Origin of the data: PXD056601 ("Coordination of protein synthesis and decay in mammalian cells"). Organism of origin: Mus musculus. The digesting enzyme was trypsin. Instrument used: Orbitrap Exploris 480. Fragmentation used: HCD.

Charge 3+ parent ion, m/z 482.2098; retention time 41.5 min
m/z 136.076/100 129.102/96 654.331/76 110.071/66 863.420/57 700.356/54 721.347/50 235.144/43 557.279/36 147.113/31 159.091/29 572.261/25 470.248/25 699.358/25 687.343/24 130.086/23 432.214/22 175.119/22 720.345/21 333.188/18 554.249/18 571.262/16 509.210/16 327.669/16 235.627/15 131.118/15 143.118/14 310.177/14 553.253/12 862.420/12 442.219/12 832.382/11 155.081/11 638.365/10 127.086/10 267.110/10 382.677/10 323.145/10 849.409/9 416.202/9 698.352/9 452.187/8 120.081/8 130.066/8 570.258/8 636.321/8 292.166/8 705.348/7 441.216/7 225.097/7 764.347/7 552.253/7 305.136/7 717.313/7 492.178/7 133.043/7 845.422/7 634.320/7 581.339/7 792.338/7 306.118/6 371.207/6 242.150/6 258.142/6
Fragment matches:
- 110.071: immonium H
- 129.102: y1-H2O
- 130.086: y1-NH3
- 133.043: immonium C(cam)
- 147.113: y1
- 371.207: y3
- 581.339: y5
- 638.365: y6
Potential peptides:
#1 NDNTSDC[Carbamidomethyl]GPLSHK (90%)
Mass error: +1.9 ppm | Explained intensity: 19% | Cleavages seen: 4 of 12 | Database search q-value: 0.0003 | Taxon: Mus musculus | Measured neutral mass: 1443.608 Da
Likely co-fragmented peptide: ANHEGPWPSHGTR [z=3] - y1 175.119, b3 323.145, y3 333.188, b4 452.187, y4 470.248, b5 509.210, y5 557.279, y6 654.331, b7 792.338